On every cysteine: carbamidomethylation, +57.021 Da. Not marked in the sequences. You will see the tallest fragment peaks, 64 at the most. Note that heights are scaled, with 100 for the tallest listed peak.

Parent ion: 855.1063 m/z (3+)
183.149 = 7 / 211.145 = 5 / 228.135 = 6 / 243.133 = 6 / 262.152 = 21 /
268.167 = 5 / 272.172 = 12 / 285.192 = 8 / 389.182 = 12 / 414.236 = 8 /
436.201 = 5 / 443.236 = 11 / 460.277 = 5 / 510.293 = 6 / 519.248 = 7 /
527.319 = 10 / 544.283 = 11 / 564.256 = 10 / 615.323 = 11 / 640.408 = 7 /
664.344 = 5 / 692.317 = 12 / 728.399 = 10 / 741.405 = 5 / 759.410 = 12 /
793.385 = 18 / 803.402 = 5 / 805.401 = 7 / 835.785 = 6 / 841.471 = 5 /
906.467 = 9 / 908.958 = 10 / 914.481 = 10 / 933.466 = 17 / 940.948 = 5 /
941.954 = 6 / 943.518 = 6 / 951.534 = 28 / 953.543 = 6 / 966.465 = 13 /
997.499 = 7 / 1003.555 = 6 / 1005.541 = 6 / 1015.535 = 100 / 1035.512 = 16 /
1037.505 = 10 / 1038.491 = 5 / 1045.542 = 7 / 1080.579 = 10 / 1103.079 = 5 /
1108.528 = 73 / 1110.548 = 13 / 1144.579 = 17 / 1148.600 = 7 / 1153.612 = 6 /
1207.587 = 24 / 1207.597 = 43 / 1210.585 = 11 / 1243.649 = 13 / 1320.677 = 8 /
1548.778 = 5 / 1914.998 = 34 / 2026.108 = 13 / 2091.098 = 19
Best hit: TLAEGHDEIAAVIVEPLIQGAGGM[+15.9949]R
Confidence: very likely
PTMs: oxidation on M24 | Mass error: -5.5 ppm | Backbone bonds with an ion: 11 of 24 | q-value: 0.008 | Source protein: Adenosylmethionine-8-amino-7-oxononanoate aminotransferase (bioA, A0A069Q937) | Species: Pseudomonas aeruginosa | Residues the ladder does not order: T1-I9, P16-L17, G20-A21, G22-R25
Explained peaks: int(PL-CO) 183.149 | int(PL) 211.145 | int(EI) 243.133 | b3-H2O 268.167 | y4 436.201 | y5-CH4SO 443.236 | b10^2+ 519.248 | y6 564.256 | y7 692.317 | y14^2+ 728.399 | y8-CH4SO 741.405 | y8 805.401 | y10-CH4SO 951.534 | b9 966.465 | y10 1015.535 | b10 1037.505 | y11-CH4SO 1080.579 | b11 1108.528 | y11 1144.579 | b12 1207.597 | y12 1243.649 | b13 1320.677 | b15 1548.778

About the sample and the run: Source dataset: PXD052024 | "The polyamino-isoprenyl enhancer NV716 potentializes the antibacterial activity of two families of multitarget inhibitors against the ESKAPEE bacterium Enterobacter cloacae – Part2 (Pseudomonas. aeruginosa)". The biological material was derived from Pseudomonas aeruginosa BWHPSA046. Recorded for this sample: strain: PAO1; material: total cell lysate; extract: streptavidin enrichment of desthiobiotin-clicked proteins. Cleavage enzyme: trypsin. The mass spectrometer used for acquisition was Q Exactive Plus. Multiply charged fragments may be listed at their singly charged m/z, since the data were charge-deconvoluted.